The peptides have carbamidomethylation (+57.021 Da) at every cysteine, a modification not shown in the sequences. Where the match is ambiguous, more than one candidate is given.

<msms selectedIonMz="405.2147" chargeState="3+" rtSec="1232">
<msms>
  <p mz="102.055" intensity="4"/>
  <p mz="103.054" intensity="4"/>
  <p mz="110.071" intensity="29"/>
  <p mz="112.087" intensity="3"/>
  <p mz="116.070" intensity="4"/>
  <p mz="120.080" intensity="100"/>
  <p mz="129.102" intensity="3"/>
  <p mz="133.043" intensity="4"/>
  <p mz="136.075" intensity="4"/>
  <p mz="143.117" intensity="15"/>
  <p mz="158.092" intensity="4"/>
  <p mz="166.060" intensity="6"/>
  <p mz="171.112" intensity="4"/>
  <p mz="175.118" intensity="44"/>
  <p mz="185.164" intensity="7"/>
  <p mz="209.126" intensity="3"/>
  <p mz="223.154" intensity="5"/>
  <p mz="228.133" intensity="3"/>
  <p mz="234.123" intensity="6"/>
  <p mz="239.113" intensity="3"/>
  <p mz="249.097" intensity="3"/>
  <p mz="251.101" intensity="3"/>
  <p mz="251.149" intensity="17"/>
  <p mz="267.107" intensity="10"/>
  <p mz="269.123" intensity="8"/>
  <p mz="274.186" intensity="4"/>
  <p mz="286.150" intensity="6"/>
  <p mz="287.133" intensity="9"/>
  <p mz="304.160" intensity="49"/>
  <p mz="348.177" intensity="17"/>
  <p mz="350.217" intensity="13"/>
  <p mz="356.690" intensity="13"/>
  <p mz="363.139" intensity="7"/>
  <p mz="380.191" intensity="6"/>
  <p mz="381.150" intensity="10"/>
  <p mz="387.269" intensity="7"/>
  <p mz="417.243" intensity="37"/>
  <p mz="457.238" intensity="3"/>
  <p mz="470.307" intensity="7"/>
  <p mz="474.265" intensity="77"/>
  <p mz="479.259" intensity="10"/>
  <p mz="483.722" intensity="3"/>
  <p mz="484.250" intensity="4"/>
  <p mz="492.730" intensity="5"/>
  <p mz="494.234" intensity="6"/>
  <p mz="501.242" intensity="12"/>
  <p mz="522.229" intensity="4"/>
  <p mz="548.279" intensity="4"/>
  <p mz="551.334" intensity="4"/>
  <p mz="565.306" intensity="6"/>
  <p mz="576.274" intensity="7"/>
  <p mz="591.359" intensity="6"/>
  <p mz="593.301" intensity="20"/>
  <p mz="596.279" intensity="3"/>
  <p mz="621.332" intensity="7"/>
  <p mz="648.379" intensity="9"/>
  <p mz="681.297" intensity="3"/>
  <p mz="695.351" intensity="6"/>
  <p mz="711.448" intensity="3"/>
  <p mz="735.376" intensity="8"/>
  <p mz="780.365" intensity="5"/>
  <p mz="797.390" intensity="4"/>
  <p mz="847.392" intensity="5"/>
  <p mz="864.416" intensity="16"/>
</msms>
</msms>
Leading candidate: VLHENFGIER - 99%
Mods: none | Molecular formula: C54H84N16O16 | Error: -2.3 ppm | Share of listed intensity explained: 81% | Observed mass: 1212.622 Da
Marked peaks:
| m/z | ion |
|---|---|
| 120.080 | imm(F) |
| 474.265 | y4 |
| 304.160 | y2 |
| 175.118 | y1 |
| 417.243 | y3 |
| 110.071 | imm(H) |
| 593.301 | b5 |
| 251.149 | internal LH |
| 864.416 | y7 |
| 143.117 | internal GI-CO |
| 350.217 | b3 |
| 501.242 | y8^2+ |
| 479.259 | b4 |
| 381.150 | internal HEN |
| 267.107 | internal HE |
| 287.133 | y2-NH3 |
| 735.376 | y6 |
| 185.164 | a2 |
| 621.332 | y5 |
| 363.139 | internal HEN-H2O |
| 576.274 | b5-NH3 |
| 286.150 | y2-H2O |
| 494.234 | internal LHEN |
| 380.191 | internal LHE |
| 565.306 | a5 |
| 492.730 | y8-NH3^2+ |
| 847.392 | y7-NH3 |
| 780.365 | b7-NH3 |
| 223.154 | internal LH-CO |
| 158.092 | y1-NH3 |
| 102.055 | imm(E) |
| 171.112 | internal GI |
| 797.390 | b7 |
| 209.126 | y3^2+ |
| 112.087 | imm(R-NH3) |
| 249.097 | internal HE-H2O |
| 457.238 | y4-NH3 |
| 239.113 | internal HE-CO |

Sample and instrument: Digestion of the proteins employed trypsin.